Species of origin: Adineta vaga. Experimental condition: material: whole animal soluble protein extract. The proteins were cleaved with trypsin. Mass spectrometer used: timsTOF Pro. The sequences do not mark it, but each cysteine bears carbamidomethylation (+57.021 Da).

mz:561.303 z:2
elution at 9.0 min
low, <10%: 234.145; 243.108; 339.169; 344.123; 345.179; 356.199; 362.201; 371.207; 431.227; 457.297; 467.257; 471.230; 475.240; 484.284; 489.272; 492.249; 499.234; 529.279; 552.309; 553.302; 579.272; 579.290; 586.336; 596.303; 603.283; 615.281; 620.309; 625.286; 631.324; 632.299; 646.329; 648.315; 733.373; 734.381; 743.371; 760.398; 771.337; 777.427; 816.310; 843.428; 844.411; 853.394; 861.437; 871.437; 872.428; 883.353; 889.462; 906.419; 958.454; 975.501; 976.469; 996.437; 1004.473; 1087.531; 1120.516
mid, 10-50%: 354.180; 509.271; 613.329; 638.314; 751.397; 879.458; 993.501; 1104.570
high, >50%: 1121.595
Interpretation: KNQLEFQSK [99%]
Molecular formula: C49H80N14O16; Theoretical neutral mass: 1120.5877 Da; Matched intensity: 68%; Cleavages seen: 7 of 8; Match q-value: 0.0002; Neutral mass: 1120.591 Da; Residues the ladder does not order: S8-K9
Explained peaks: 234.15: y2+; 243.11: NQ internal; 345.18: y3-NH3+; 354.18: b3-NH3+; 362.20: y3+; 371.21: b3+; 431.23: y7-H2O++; 467.26: b4-NH3+; 484.28: b4+; 492.25: y4-NH3+; 509.27: y4+; 596.30: b5-NH3+; 613.33: b5+; 620.31: y5-H2O+; 638.31: y5+; 743.37: b6-NH3+; 751.40: y6+; 760.40: b6+; 861.44: y7-H2O+; 871.44: b7-NH3+; 879.46: y7+; 958.45: b8-NH3+; 976.47: y8-NH3+; 993.50: y8+; 1121.60: parent+